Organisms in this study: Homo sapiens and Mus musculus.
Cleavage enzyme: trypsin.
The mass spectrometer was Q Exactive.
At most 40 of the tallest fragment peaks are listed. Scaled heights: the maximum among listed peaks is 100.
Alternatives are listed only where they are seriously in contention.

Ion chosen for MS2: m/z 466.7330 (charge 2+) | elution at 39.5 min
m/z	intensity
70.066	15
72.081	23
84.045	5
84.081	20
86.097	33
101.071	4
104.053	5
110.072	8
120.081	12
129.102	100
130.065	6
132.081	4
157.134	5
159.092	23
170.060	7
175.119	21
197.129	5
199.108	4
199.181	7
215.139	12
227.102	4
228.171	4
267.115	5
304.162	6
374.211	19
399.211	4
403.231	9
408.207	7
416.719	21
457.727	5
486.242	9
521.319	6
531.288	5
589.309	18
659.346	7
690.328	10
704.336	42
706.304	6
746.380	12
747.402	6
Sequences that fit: {"WSQQVER": "90%", "LDAFSHSR": "5%"}
Another sequence also explains some of the peaks.
PTMs: none
Molecular formula: C40H61N13O13
Error: +0.3 ppm
Bond coverage: 6 of 6
Observed mass: 931.451 Da
Order not shown by the fragments: none
Marked peaks for the leading candidate: Imm-V at 72.081 | Imm-E-H2O at 84.045 | Imm-Q at 101.071 | Imm-W at 159.092 | y(1) at 175.119 | y(2) at 304.162 | y(3) at 403.231 | p-H2O++ at 457.727 | y(4) at 531.288 | y(5) at 659.346 | y(6) at 746.380